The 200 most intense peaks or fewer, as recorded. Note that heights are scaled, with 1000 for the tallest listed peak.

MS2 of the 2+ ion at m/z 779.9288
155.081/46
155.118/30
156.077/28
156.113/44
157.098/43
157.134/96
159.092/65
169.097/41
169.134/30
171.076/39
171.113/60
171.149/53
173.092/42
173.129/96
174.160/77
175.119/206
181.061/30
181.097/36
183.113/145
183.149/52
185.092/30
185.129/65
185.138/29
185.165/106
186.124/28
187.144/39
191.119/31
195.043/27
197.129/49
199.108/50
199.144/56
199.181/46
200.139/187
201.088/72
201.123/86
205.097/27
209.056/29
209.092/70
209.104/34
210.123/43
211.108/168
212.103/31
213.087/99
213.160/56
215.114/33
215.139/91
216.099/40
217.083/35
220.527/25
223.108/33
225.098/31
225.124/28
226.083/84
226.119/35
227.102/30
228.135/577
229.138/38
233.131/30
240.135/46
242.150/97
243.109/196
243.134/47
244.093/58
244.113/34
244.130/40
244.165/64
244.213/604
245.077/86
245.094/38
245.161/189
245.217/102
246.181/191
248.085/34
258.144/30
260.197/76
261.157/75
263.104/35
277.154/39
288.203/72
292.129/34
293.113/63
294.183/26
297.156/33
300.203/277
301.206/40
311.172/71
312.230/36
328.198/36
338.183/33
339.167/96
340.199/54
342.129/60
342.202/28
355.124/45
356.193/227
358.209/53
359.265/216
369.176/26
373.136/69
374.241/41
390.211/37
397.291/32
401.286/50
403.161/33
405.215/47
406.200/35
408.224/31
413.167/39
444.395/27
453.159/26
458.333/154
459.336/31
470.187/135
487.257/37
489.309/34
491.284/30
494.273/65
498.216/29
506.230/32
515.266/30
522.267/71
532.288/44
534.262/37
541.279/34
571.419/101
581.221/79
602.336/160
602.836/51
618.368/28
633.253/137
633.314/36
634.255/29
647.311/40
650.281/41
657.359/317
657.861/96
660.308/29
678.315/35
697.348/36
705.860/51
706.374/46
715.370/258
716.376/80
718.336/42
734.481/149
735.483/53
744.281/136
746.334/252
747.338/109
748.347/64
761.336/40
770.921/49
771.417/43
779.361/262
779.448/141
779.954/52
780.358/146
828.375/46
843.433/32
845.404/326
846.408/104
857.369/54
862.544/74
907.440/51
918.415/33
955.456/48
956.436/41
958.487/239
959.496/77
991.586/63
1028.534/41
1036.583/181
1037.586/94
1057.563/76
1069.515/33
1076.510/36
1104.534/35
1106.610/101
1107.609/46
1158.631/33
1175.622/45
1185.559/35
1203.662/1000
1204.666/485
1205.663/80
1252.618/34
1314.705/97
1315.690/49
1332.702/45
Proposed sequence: LNQPDEQYLVIVK (99%)
Explained intensity: 38% | Protein: Damaged DNA binding protein, putative (EHI_194860, C4M401) | Residues: 25-37 | Species: Entamoeba histolytica | Precursor neutral mass: 1557.843 Da | Residues the ladder does not order: L1-N2, V12-K13
Assignments: 246.18: y2; 359.27: y3; 458.33: y4; 571.42: y5; 734.48: y6; 862.54: y7; 991.59: y8; 1106.61: y9; 1203.66: y10; 602.34: y10^2; 228.14: b2; 356.19: b3; 1314.71: y11-NH3; 657.36: y11-H2O^2; 210.12: b2-H2O; 211.11: b2-NH3; 338.18: b3-H2O; 339.17: b3-NH3; 200.14: a2; 328.20: a3; 770.92: prec-H2O^2; 312.23: internal-VIV; 342.13: internal-PDE; 355.12: internal-DEQ-H2O; 373.14: internal-DEQ; 405.22: internal-QYL; 470.19: internal-QPDE; 489.31: internal-YLVI; 633.25: internal-PDEQY; 746.33: internal-PDEQYL; 229.14: b2 13C; 459.34: y4 13C; 602.84: y10^2 13C; 634.26: internal-PDEQY 13C; 657.86: y11-H2O^2 13C; 735.48: y6 13C; 747.34: internal-PDEQYL 13C; 748.35: internal-PDEQYL 13C2; 771.42: prec-H2O^2 13C; 1107.61: y9 13C; 1204.67: y10 13C; 1205.66: y10 13C2

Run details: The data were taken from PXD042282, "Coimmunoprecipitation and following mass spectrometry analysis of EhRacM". Biological source: Entamoeba histolytica HM-1:IMSS. Recorded for this sample: strain: HM-1:IMSS; material: trophozoites; genotype: HA-EhRacM overexpression; treatment: DSP crosslinking; medium: BIS medium; extract: anti-HA co-immunoprecipitation eluate. Digestion of the proteins employed trypsin. Acquisition instrument: Orbitrap Fusion Lumos.